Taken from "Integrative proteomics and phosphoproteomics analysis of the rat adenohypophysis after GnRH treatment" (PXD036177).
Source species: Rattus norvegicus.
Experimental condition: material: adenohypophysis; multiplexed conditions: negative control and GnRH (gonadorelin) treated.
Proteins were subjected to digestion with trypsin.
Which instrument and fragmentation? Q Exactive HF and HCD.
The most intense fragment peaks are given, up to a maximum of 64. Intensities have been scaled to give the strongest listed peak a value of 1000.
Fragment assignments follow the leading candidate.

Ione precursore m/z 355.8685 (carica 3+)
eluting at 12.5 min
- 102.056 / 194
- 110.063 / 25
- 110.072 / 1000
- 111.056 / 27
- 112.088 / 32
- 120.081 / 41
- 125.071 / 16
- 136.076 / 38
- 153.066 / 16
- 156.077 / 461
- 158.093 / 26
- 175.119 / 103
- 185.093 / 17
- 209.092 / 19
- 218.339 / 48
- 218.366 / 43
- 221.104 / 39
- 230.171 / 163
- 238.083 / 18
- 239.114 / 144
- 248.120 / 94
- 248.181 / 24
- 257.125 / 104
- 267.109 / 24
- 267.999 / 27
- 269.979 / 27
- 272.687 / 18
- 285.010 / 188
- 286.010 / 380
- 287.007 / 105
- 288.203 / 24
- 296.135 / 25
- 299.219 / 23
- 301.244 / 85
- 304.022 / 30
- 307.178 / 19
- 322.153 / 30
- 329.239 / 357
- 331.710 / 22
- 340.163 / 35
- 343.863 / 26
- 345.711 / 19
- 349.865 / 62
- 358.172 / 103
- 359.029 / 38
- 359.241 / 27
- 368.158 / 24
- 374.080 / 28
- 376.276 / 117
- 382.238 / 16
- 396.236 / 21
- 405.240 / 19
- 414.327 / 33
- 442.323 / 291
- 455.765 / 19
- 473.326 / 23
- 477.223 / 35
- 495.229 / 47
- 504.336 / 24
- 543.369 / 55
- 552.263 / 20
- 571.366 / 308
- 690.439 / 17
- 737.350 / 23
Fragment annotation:
110.072 imm H
156.077 y1
329.239 b1
571.366 b3
442.323 b2
102.056 imm E
230.171 tag ion
239.114 y2-H2O
257.125 y2
358.172 y3
248.120 y4++
301.244 a1
349.865 prec-H2O+++
543.369 a3
495.229 y4
340.163 y3-H2O
477.223 y4-H2O
414.327 a2
267.109 int EH
368.158 int EHT
396.236 b5-H2O++
455.765 b6++
405.240 b5++
345.711 b4-H2O++
Ranking:
#1 (tmt)-VLEHTTH 0.99
PTMs: a TMT 6/10/11-plex tag on the N-terminus | Theoretical neutral mass: 1064.5817 Da | Error: +1.8 ppm | Share of listed intensity explained: 67% | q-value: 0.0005 | Protein: N(4)-(Beta-N-acetylglucosaminyl)-L-asparaginase (Aga, P30919) | Organism: Rattus norvegicus | Precursor neutral mass: 1064.584 Da | Termini: one end was not made by the enzyme